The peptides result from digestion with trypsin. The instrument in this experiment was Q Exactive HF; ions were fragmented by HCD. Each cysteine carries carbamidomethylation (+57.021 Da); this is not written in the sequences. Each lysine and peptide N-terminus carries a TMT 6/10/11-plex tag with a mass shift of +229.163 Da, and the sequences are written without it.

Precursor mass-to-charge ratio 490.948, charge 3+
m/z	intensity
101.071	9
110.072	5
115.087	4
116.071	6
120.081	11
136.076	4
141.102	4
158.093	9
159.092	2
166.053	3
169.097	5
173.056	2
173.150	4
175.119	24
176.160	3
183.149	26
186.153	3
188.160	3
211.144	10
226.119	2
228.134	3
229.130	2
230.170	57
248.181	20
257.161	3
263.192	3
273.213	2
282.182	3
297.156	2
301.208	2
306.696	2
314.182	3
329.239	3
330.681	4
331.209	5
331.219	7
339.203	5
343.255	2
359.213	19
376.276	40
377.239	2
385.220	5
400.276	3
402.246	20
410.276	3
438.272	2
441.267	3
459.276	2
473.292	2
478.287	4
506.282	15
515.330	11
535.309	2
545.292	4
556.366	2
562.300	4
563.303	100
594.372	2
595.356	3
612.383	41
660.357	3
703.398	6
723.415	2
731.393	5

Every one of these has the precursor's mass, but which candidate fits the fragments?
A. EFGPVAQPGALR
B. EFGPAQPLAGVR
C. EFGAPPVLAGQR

B, peptide EFGPAQPLAGVR.

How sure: high
Assigned peaks:
101.071	immonium Q
120.081	immonium F
141.102	internal PA-CO
158.093	y1-NH3
169.097	internal PA
175.119	y1
183.149	internal PL-CO
211.144	internal PL
226.119	internal QP
228.134	internal AGV
230.170	tag ion
257.161	y2-NH3
282.182	internal PLA
297.156	internal PAQ
306.696	y6²⁺
314.182	y3-NH3
331.209	y3
331.219	a1
339.203	internal QPL
359.213	b1
385.220	y4-NH3
402.246	y4
438.272	internal PLAGV
478.287	a2
506.282	b2
515.330	y5
535.309	a3
545.292	b3-H2O
563.303	b3
595.356	y6-NH3
612.383	y6
660.357	b4
703.398	a5
723.415	y7-NH3
731.393	b5